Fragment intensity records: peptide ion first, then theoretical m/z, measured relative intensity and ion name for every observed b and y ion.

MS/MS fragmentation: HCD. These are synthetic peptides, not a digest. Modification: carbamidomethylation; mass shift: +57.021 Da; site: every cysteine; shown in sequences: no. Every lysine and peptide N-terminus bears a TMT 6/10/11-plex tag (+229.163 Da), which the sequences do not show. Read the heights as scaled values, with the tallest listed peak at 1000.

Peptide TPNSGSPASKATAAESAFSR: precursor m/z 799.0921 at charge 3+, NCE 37
```
'175.119' '238' <y1>
'262.151' '48' <y2>
'331.218' '1000' <b1>
'542.314' '48' <b3>
'567.289' '238' <y5>
'684.378' '95' <y11^2>
'686.367' '95' <b5>
'693.393' '190' <b10^2>
'727.894' '95' <y12^2>
'728.912' '143' <b11^2>
'767.368' '143' <y7>
'773.399' '190' <b6>
'779.435' '95' <b12^2>
'811.939' '381' <y14^2>
'814.954' '95' <b13^2>
'838.405' '95' <y8>
'850.473' '95' <b14^2>
'855.455' '48' <y15^2>
'883.965' '95' <y16^2>
'914.994' '143' <b15^2>
'927.481' '143' <y17^2>
'939.453' '143' <y9>
'958.510' '95' <b16^2>
'984.503' '95' <y18^2>
'994.028' '48' <b17^2>
'1010.490' '143' <y10>
'1033.029' '810' <y19^2>
'1111.079' '95' <b19^2>
```

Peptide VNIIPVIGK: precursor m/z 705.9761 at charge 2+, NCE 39
```
'329.239' '220' <b1>
'376.276' '90' <y1>
'433.297' '290' <y2>
'443.282' '420' <b2>
'546.381' '210' <y3>
'556.366' '620' <b3>
'645.450' '40' <y4>
'669.450' '540' <b4>
'742.502' '1000' <y5>
'766.502' '10' <b5>
'855.586' '140' <y6>
'865.571' '70' <b6>
'968.671' '30' <y7>
'978.655' '40' <b7>
'1082.714' '70' <y8>
```

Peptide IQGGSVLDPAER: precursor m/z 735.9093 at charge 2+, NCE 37
```
'175.119' '150' <y1>
'343.254' '110' <b1>
'471.313' '80' <b2>
'472.251' '1000' <y4>
'528.334' '20' <b3>
'585.356' '20' <b4>
'672.388' '70' <b5>
'771.456' '70' <b6>
'884.540' '40' <b7>
'999.567' '360' <b8>
'1128.564' '30' <y11>
'1296.700' '10' <b11>
```

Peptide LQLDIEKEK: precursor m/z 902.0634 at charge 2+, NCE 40
```
'343.254' '670' <b1>
'376.276' '480' <y1>
'471.313' '680' <b2>
'496.313' '30' <y4^2>
'505.318' '240' <y2>
'552.855' '200' <y5^2>
'584.397' '160' <b3>
'610.369' '40' <y6^2>
'649.908' '50' <b7^2>
'666.911' '30' <y7^2>
'699.424' '1000' <b4>
'714.429' '60' <b8^2>
'730.940' '50' <y8^2>
'812.508' '190' <b5>
'862.576' '350' <y3>
'941.551' '270' <b6>
'991.619' '240' <y4>
'1104.703' '480' <y5>
'1219.730' '280' <y6>
'1298.808' '100' <b7>
'1332.814' '200' <y7>
'1427.851' '90' <b8>
'1460.872' '160' <y8>
```

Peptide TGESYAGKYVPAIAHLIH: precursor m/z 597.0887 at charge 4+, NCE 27
```
'156.077' '150' <y1>
'235.147' '40' <y6^3>
'260.156' '30' <y4^2>
'269.161' '40' <y2>
'295.674' '30' <y5^2>
'352.216' '30' <y6^2>
'382.245' '30' <y3>
'387.735' '10' <y7^2>
'436.261' '480' <y8^2>
'485.795' '20' <y9^2>
'517.282' '60' <b3>
'519.304' '90' <y4>
'590.341' '130' <y5>
'604.314' '250' <b4>
'626.851' '1000' <b8^2>
'668.703' '40' <b15^3>
'703.425' '80' <y6>
'706.398' '30' <b16^3>
'708.382' '860' <b9^2>
'744.093' '40' <b17^3>
'757.916' '580' <b10^2>
'767.377' '210' <b5>
'774.462' '100' <y7>
'809.985' '30' <y13^2>
'838.414' '20' <b6>
'841.961' '90' <b12^2>
'871.515' '750' <y8>
'898.503' '30' <b13^2>
'934.022' '30' <b14^2>
'970.583' '10' <y9>
```

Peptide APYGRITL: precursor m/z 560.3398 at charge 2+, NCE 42
```
'132.102' '80' <y1>
'233.150' '250' <y2>
'301.207' '1000' <b1>
'387.727' '590' <b5^2>
'398.260' '110' <b2>
'444.269' '50' <b6^2>
'494.793' '60' <b7^2>
'502.335' '40' <y4>
'559.356' '110' <y5>
'561.323' '410' <b3>
'618.345' '270' <b4>
'722.420' '90' <y6>
'819.472' '660' <y7>
```

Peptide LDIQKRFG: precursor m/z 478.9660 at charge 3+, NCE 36
```
'223.108' '60' <y2>
'343.254' '120' <b1>
'368.737' '20' <y4^2>
'379.209' '20' <y3>
'432.766' '20' <y5^2>
'458.281' '820' <b2>
'489.308' '1000' <y6^2>
'528.845' '170' <b5^2>
'546.822' '100' <y7^2>
'571.365' '130' <b3>
'606.895' '350' <b6^2>
'699.424' '30' <b4>
```

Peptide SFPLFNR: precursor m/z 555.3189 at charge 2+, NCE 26
```
'175.119' '800' <y1>
'289.162' '70' <y2>
'317.202' '350' <b1>
'464.271' '730' <b2>
'561.323' '50' <b3>
'646.367' '670' <y5>
'674.407' '1000' <b4>
'793.436' '400' <y6>
'821.476' '640' <b5>
'935.519' '570' <b6>
```